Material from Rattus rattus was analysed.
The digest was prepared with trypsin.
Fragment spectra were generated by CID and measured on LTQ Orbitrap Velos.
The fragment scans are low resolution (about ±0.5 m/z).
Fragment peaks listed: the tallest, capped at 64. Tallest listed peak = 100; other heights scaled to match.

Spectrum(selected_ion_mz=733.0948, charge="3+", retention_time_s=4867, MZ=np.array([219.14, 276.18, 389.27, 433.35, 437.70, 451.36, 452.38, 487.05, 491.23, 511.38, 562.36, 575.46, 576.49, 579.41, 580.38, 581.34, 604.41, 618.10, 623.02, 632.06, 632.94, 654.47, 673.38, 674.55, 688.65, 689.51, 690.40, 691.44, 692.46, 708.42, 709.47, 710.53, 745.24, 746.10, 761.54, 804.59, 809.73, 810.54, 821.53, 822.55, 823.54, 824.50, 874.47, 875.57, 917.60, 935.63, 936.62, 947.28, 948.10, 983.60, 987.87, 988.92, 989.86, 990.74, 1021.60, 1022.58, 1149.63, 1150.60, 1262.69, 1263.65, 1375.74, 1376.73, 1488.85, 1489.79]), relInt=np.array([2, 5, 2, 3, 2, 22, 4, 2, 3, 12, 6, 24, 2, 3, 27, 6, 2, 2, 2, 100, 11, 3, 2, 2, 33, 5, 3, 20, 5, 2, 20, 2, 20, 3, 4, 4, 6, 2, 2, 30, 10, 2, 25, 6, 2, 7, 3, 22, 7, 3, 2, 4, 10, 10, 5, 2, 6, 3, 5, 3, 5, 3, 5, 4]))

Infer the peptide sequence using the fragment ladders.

At charge 3+, a precursor m/z of 733.0948 gives a neutral mass of 2196.263 Da.

For the y series, read from the C-terminus and start from water plus a proton (19.018):
y1 451.36: +432.34 = K(+304.21)
y2 580.38: +129.02 = E
y3 709.47: +129.09 = E
y4 822.55: +113.08 = L/I
y5 935.63: +113.08 = L/I
End of the y ladder to MH+: 1261.64 = an unread stretch

b-ion series, N-terminus onward, starting at 1.007 (a proton):
b 761.54: +760.53 = an unread stretch
b 874.47: +112.93 = L/I
b 1021.60: +147.13 = F
b 1149.63: +128.03 = Q
b 1262.69: +113.06 = L/I
b 1375.74: +113.05 = L/I
b 1488.85: +113.11 = L/I
Going from the last b ion to the whole peptide (MH+ minus water): 690.41 = an unread stretch

Partial sequence: [760.53 Da]LFQLLLEEK(itraq8). L is written for L/I.

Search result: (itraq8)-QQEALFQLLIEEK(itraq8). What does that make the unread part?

760.53: (itraq8)-QQEA, 760.402 by calculation
Peptide mass: 2196.262 Da (calculated).

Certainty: confident
Labelled peaks: 451.36 = y1, 452.38 = y1 13C, 511.38 = b6^2, 562.36 = y2-H2O, 575.46 = b7^2, 580.38 = y2, 581.34 = y2 13C, 623.02 = b8-H2O^2, 632.06 = b8^2, 673.38 = b3-NH3, 688.65 = b9^2, 691.44 = y3-H2O, 709.47 = y3, 710.53 = y3 13C, 745.24 = b10^2, 761.54 = b4, 804.59 = y4-H2O, 809.73 = b11^2, 822.55 = y4, 823.54 = y4 13C, 874.47 = b5, 875.57 = b5 13C, 935.63 = y5, 936.62 = y5 13C, 1021.60 = b6, 1022.58 = b6 13C, 1149.63 = b7, 1150.60 = b7 13C, 1262.69 = b8, 1263.65 = b8 13C, 1375.74 = b9, 1376.73 = b9 13C, 1488.85 = b10, 1489.79 = b10 13C